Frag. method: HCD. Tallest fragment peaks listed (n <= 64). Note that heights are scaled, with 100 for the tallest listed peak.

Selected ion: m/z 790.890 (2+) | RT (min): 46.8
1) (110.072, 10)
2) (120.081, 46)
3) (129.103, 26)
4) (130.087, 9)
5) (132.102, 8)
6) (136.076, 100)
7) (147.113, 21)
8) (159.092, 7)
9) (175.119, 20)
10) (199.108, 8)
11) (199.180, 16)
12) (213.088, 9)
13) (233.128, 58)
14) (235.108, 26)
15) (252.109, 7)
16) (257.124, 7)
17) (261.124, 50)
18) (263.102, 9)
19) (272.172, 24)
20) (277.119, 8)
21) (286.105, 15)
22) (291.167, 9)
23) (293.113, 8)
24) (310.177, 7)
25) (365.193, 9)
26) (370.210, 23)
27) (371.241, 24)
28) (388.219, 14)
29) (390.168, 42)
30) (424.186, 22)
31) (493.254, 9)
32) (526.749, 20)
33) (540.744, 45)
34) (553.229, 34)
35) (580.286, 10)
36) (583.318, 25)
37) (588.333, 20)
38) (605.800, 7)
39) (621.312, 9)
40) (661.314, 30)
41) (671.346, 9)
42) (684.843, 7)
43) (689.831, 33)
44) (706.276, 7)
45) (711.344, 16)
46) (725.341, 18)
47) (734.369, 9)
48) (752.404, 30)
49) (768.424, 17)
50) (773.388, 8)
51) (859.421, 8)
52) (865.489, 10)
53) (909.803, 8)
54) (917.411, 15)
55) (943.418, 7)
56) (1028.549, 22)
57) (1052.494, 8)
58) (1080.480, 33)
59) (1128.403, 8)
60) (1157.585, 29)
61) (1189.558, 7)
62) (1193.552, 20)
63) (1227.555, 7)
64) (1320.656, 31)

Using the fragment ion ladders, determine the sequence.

Precursor m/z = 790.890, charge = 2+, neutral mass = 1579.765 Da.

The y series goes from the C-terminus, and its starting value is water plus a proton (19.018):
y1 132.102: +113.084 = L/I
y? 388.219: +256.117 = maybe Q + Q
y? 752.404: +364.185 = an unassigned stretch
y? 865.489: +113.085 = L/I
y? 1028.549: +163.060 = Y
y? 1157.585: +129.036 = E
y? 1320.656: +163.071 = Y
From the final y ion to the full peptide (MH+): 260.12 = a gap, perhaps L/I + M(+15.99), or P + Y

The b ladder begins at 1.007 (a proton) and is read from the N-terminus:
b2 261.124: +260.117 = a gap, perhaps L/I + M(+15.99), or P + Y
b3 424.186: +163.062 = Y
b4 553.229: +129.043 = E
b? 943.418: +390.189 = an unassigned stretch
b? 1080.480: +137.062 = H
b? 1193.552: +113.072 = L/I

From b 943.418, y 752.404 and the neutral mass: 114.04 = maybe N, or G + G

Together the steps give [260.117]YEYL[114.04]HL[256.117]L, with each open stretch written as its mass. L stands for leucine or isoleucine, which have the same mass.

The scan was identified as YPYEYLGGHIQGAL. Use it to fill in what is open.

YP accounts for the 260.117 gap (calc. 260.116).
GG accounts for the 114.04 gap (calc. 114.043).
QGA accounts for the 256.117 gap (calc. 256.117).
Calculated mass 1579.767 Da; observed 1579.765 Da.

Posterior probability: 98%
Matched peaks: 110.072 (imm H); 132.102 (y1); 136.076 (imm Y); 233.128 (a2); 252.109 (internal GGH); 257.124 (internal QGA); 261.124 (b2); 293.113 (internal YE); 365.193 (internal LGGH); 370.210 (y4-H2O); 388.219 (y4); 390.168 (internal PYE); 424.186 (b3); 540.744 (b9 2+); 553.229 (b4); 661.314 (b11 2+); 689.831 (b12 2+); 725.341 (b13 2+); 752.404 (y8); 865.489 (y9); 943.418 (b8); 1028.549 (y10); 1080.480 (b9); 1157.585 (y11); 1193.552 (b10); 1320.656 (y12)